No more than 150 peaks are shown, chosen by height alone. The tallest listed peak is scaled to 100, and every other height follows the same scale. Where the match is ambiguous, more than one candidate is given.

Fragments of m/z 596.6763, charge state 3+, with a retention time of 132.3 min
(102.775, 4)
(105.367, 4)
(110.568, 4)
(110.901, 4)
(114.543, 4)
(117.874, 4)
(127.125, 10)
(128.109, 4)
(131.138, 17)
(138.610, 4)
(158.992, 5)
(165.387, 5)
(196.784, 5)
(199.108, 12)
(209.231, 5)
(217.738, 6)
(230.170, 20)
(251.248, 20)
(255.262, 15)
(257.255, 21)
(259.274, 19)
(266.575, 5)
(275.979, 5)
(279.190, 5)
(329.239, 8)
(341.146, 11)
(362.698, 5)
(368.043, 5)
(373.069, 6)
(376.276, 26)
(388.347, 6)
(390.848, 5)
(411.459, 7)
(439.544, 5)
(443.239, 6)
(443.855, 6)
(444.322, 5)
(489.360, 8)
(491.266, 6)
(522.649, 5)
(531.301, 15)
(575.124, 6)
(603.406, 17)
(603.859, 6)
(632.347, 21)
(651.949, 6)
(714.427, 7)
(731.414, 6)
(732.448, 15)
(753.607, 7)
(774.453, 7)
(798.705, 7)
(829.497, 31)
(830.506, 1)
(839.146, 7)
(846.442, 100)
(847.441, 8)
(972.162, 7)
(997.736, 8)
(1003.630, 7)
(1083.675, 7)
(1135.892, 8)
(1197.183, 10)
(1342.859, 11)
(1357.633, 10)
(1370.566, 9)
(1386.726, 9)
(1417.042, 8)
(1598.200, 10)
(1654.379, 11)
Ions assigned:
376.276 y1+
489.360 y2+
603.406 y3+
732.448 y4+
829.497 y5+
329.239 b1+
531.301 b3+
632.347 b4+
731.414 b5+
846.442 b6+
341.146 internal PEN
230.170 intact tag
127.125 reporter ion
131.138 reporter ion
830.506 y5+ isotope
847.441 b6+ isotope
Candidates: {"(+229.16)-VSDTVDIPENIK(+229.16)": "99%"}
Molecular formula: C73[13C]8H136N16[15N]2O26 | Monoisotopic mass: 1787.0082 Da | Precursor error: -0.6 ppm | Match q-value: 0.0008 | Protein match: WD repeat and coiled-coil-containing protein (MGAL_10B092318, A0A8B6GRE2) | Species: Mytilus galloprovincialis | Residues the ladder does not order: S2-D3

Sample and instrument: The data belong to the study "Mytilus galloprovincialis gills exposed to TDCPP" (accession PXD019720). The sample analysed here came from Mytilus galloprovincialis. Conditions of this sample: run type: fraction series; material: gills; mixed conditions: control, solvent control (acetone) and TDCPP 10 µg/L at 7 and 28 days; extract: high pH reversed-phase peptide fraction; fraction: fraction 3. The sample was digested using trypsin. Spectra were acquired on LTQ Orbitrap Elite.